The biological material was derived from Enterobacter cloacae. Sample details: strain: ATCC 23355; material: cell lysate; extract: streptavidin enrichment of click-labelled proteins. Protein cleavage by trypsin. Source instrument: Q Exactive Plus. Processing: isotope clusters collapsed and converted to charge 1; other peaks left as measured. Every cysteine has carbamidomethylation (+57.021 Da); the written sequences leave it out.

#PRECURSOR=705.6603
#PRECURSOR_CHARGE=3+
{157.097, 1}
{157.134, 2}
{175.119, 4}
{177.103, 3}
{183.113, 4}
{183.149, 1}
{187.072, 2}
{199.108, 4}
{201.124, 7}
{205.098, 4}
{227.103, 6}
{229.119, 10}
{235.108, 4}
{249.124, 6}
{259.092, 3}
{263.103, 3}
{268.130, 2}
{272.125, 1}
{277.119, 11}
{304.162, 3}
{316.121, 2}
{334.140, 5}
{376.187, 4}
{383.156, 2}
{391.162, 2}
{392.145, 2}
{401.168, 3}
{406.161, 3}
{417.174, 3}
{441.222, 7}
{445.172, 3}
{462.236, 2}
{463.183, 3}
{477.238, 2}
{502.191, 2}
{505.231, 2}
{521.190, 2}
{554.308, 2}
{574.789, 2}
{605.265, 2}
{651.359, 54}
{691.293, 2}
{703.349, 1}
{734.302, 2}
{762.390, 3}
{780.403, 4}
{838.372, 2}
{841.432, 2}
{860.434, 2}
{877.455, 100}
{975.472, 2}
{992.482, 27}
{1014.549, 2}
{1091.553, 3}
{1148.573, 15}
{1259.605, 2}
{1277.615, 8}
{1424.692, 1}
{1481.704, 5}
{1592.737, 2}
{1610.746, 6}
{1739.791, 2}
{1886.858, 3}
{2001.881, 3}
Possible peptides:
- LDFEEGFEGVDPEPLHER: almost certain, 99%
Formula: C94H135N23O33
Calculated monoisotopic mass: 2113.9593 Da
Assigned peaks:
- 175.119: y1 +R
- 304.162: y2 +E
- 441.222: y3 +H
- 554.308: y4 +L
- 651.359: y5 +P
- 780.403: y6 +E
- 877.455: y7 +P
- 992.482: y8 +D
- 1091.553: y9 +V
- 1148.573: y10 +G
- 574.789: y10 2+
- 1277.615: y11 +E
- 1424.692: y12 +F
- 1481.704: y13 +G
- 1610.746: y14 +E
- 1739.791: y15 +E
- 1886.858: y16 +F
- 2001.881: y17 +D
- 229.119: b2 +LD
- 376.187: b3 +F
- 505.231: b4 +E
- 691.293: b6 +EG
- 762.390: y6-H2O
- 860.434: y7-NH3
- 1259.605: y11-H2O
- 1592.737: y14-H2O
- 201.124: a2
- 477.238: a4
- 157.097: internal GV
- 177.103: internal GF-CO
- 187.072: internal EG
- 199.108: internal PE-CO
- 205.098: internal GF
- 227.103: internal PE
- 235.108: internal DF-CO
- 249.124: internal FE-CO
- 259.092: internal EE
- 263.103: internal DF
- 272.125: internal GVD
- 277.119: internal FE
- 334.140: internal EGF
- 391.162: internal GFEG
- 392.145: internal DFE
- 401.168: internal EGVD
- 406.161: internal FEE
- 463.183: internal FEEG
- 521.190: internal DFEE